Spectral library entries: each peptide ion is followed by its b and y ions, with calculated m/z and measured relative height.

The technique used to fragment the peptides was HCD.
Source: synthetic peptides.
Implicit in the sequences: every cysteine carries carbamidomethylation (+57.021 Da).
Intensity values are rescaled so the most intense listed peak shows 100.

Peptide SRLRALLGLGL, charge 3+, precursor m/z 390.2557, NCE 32
mz=132.102 height=50 ion=y1; mz=189.123 height=32 ion=y2; mz=244.140 height=2 ion=b2; mz=257.166 height=3 ion=b4(2+);
mz=292.685 height=4 ion=b5(2+); mz=349.227 height=7 ion=b6(2+); mz=405.769 height=7 ion=b7(2+); mz=434.280 height=100 ion=b8(2+);
mz=490.822 height=36 ion=b9(2+); mz=519.333 height=78 ion=b10(2+); mz=867.552 height=12 ion=b8

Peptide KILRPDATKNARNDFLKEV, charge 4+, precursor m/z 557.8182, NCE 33
mz=118.086 height=78 ion=y1; mz=242.186 height=34 ion=b2; mz=247.129 height=30 ion=y2; mz=256.189 height=5 ion=b4(2+);
mz=355.270 height=3 ion=b3; mz=362.229 height=18 ion=b6(2+); mz=375.224 height=49 ion=y3; mz=397.748 height=4 ion=b7(2+);
mz=448.272 height=5 ion=b8(2+); mz=455.609 height=3 ion=b12(3+); mz=478.928 height=3 ion=y12(3+); mz=493.623 height=3 ion=b13(3+);
mz=502.607 height=10 ion=y13(3+); mz=511.371 height=5 ion=b4; mz=512.319 height=7 ion=b9(2+); mz=531.966 height=100 ion=b14(3+);
mz=580.988 height=60 ion=b15(3+); mz=603.317 height=8 ion=y10(2+); mz=618.683 height=68 ion=b16(3+); mz=625.334 height=5 ion=y16(3+);
mz=635.376 height=6 ion=y5; mz=661.381 height=19 ion=b17(3+); mz=663.029 height=57 ion=y17(3+); mz=667.365 height=9 ion=y11(2+);
mz=700.724 height=52 ion=y18(3+); mz=704.396 height=19 ion=b18(3+); mz=723.451 height=15 ion=b6; mz=750.403 height=16 ion=y6;
mz=753.407 height=8 ion=y13(2+); mz=797.445 height=45 ion=b14(2+); mz=859.447 height=5 ion=y15(2+); mz=870.979 height=80 ion=b15(2+);
mz=895.536 height=6 ion=b8; mz=927.521 height=81 ion=b16(2+)

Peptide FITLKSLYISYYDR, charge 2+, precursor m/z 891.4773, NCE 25
mz=175.119 height=18 ion=y1; mz=261.160 height=19 ion=b2; mz=290.146 height=2 ion=y2; mz=362.207 height=41 ion=b3;
mz=453.209 height=8 ion=y3; mz=475.292 height=12 ion=b4; mz=603.386 height=12 ion=b5; mz=616.273 height=9 ion=y4;
mz=654.335 height=14 ion=y10(2+); mz=690.419 height=17 ion=b6; mz=703.305 height=29 ion=y5; mz=710.877 height=14 ion=y11(2+);
mz=761.401 height=48 ion=y12(2+); mz=803.503 height=11 ion=b7; mz=816.389 height=23 ion=y6; mz=817.943 height=5 ion=y13(2+);
mz=966.566 height=10 ion=b8; mz=979.452 height=42 ion=y7; mz=1079.650 height=10 ion=b9; mz=1092.536 height=23 ion=y8;
mz=1166.682 height=3 ion=b10; mz=1179.568 height=100 ion=y9; mz=1307.663 height=37 ion=y10; mz=1329.745 height=2 ion=b11;
mz=1420.747 height=5 ion=y11; mz=1521.795 height=14 ion=y12; mz=1607.836 height=4 ion=b13

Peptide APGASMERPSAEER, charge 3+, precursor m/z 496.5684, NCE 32
mz=169.097 height=4 ion=b2; mz=175.119 height=5 ion=y1; mz=226.119 height=5 ion=b3; mz=297.156 height=1 ion=b4;
mz=304.162 height=10 ion=y2; mz=344.667 height=1 ion=y6(2+); mz=422.717 height=4 ion=y7(2+); mz=433.204 height=1 ion=y3;
mz=487.239 height=2 ion=y8(2+); mz=504.241 height=1 ion=y4; mz=552.759 height=4 ion=y9(2+); mz=591.273 height=1 ion=y5;
mz=596.275 height=18 ion=y10(2+); mz=631.793 height=17 ion=y11(2+); mz=660.304 height=100 ion=y12(2+); mz=688.326 height=6 ion=y6;
mz=708.830 height=13 ion=y13(2+)

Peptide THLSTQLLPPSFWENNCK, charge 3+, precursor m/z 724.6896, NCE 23
mz=147.113 height=1 ion=y1; mz=307.143 height=1 ion=y2; mz=334.672 height=1 ion=b6(2+); mz=391.214 height=7 ion=b7(2+);
mz=425.679 height=1 ion=y6(2+); mz=447.756 height=6 ion=b8(2+); mz=496.282 height=3 ion=b9(2+); mz=591.256 height=1 ion=y9(2+);
mz=639.782 height=100 ion=y10(2+); mz=668.336 height=8 ion=b6; mz=696.324 height=4 ion=y11(2+); mz=781.420 height=26 ion=b7;
mz=850.351 height=2 ion=y6; mz=894.504 height=41 ion=b8; mz=1084.452 height=1 ion=y8; mz=1181.504 height=6 ion=y9;
mz=1278.557 height=21 ion=y10

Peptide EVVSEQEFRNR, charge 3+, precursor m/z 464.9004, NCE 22
mz=175.119 height=1 ion=y1; mz=223.135 height=1 ion=y3(2+); mz=229.118 height=4 ion=b2; mz=289.162 height=1 ion=y2;
mz=296.669 height=1 ion=y4(2+); mz=328.187 height=1 ion=b3; mz=361.191 height=1 ion=y5(2+); mz=425.220 height=7 ion=y6(2+);
mz=489.741 height=12 ion=y7(2+); mz=533.257 height=100 ion=y8(2+); mz=582.791 height=53 ion=y9(2+); mz=592.331 height=1 ion=y4;
mz=632.326 height=1 ion=y10(2+)

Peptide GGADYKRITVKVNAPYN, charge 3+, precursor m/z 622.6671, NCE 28
mz=115.050 height=4 ion=b2; mz=133.061 height=94 ion=y1; mz=186.087 height=8 ion=b3; mz=296.124 height=22 ion=y2;
mz=301.114 height=8 ion=b4; mz=374.690 height=4 ion=b7(2+); mz=393.177 height=51 ion=y3; mz=431.233 height=2 ion=b8(2+);
mz=481.756 height=3 ion=b9(2+); mz=531.291 height=10 ion=b10(2+); mz=595.338 height=7 ion=b11(2+); mz=637.864 height=3 ion=y11(2+);
mz=644.872 height=12 ion=b12(2+); mz=701.894 height=21 ion=b13(2+); mz=701.912 height=21 ion=y12(2+); mz=737.412 height=100 ion=b14(2+);
mz=748.374 height=1 ion=b7; mz=783.444 height=11 ion=y13(2+); mz=785.939 height=17 ion=b15(2+); mz=840.957 height=9 ion=y14(2+);
mz=861.458 height=2 ion=b8; mz=867.470 height=77 ion=b16(2+); mz=876.476 height=6 ion=y15(2+); mz=904.489 height=1 ion=y8;
mz=962.505 height=2 ion=b9; mz=1005.536 height=1 ion=y9; mz=1061.574 height=5 ion=b10; mz=1189.669 height=1 ion=b11;
mz=1288.737 height=1 ion=b12

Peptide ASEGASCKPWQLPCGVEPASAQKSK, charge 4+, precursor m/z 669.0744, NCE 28
mz=147.113 height=2 ion=y1; mz=159.076 height=16 ion=b2; mz=234.145 height=3 ion=y2; mz=288.119 height=2 ion=b3;
mz=345.140 height=6 ion=b4; mz=362.240 height=1 ion=y3; mz=408.732 height=37 ion=y8(2+); mz=416.178 height=4 ion=b5;
mz=453.563 height=19 ion=y13(3+); mz=473.254 height=4 ion=y9(2+); mz=490.298 height=2 ion=y4; mz=491.257 height=4 ion=y14(3+);
mz=503.210 height=1 ion=b6; mz=551.299 height=4 ion=y11(2+); mz=561.336 height=2 ion=y5; mz=601.767 height=6 ion=b11(2+);
mz=628.321 height=4 ion=y17(3+); mz=631.314 height=7 ion=y12(2+); mz=648.367 height=8 ion=y6; mz=658.309 height=6 ion=b12(2+);
mz=679.840 height=100 ion=y13(2+); mz=719.405 height=5 ion=y7; mz=724.363 height=2 ion=y19(3+); mz=736.382 height=17 ion=y14(2+);
mz=753.373 height=14 ion=y20(3+); mz=777.052 height=8 ion=y21(3+); mz=786.850 height=2 ion=b14(2+); mz=796.060 height=32 ion=y22(3+);
mz=800.412 height=3 ion=y15(2+); mz=815.361 height=5 ion=b15(2+); mz=816.457 height=42 ion=y8; mz=839.074 height=12 ion=y23(3+);
mz=868.084 height=3 ion=y24(3+); mz=893.451 height=2 ion=y16(2+); mz=929.417 height=2 ion=b17(2+); mz=941.978 height=6 ion=y17(2+);
mz=945.500 height=12 ion=y9; mz=1101.590 height=5 ion=y11; mz=1129.556 height=2 ion=y20(2+); mz=1202.526 height=2 ion=b11;
mz=1315.610 height=4 ion=b12; mz=1358.673 height=9 ion=y13

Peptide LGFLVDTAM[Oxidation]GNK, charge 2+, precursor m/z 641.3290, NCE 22
mz=147.113 height=17 ion=y1; mz=171.113 height=26 ion=b2; mz=261.156 height=20 ion=y2; mz=318.177 height=59 ion=y3;
mz=318.181 height=59 ion=b3; mz=431.265 height=33 ion=b4; mz=530.334 height=37 ion=b5; mz=556.276 height=56 ion=y10(2+);
mz=584.787 height=33 ion=y11(2+); mz=752.324 height=100 ion=y7; mz=851.393 height=98 ion=y8; mz=964.477 height=35 ion=y9;
mz=964.481 height=35 ion=b9

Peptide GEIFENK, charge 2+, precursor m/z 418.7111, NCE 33
mz=147.113 height=78 ion=y1; mz=187.071 height=54 ion=b2; mz=261.156 height=82 ion=y2; mz=300.155 height=5 ion=b3;
mz=325.679 height=5 ion=y5(2+); mz=390.198 height=33 ion=y3; mz=390.200 height=33 ion=y6(2+); mz=447.224 height=5 ion=b4;
mz=537.267 height=100 ion=y4; mz=650.351 height=45 ion=y5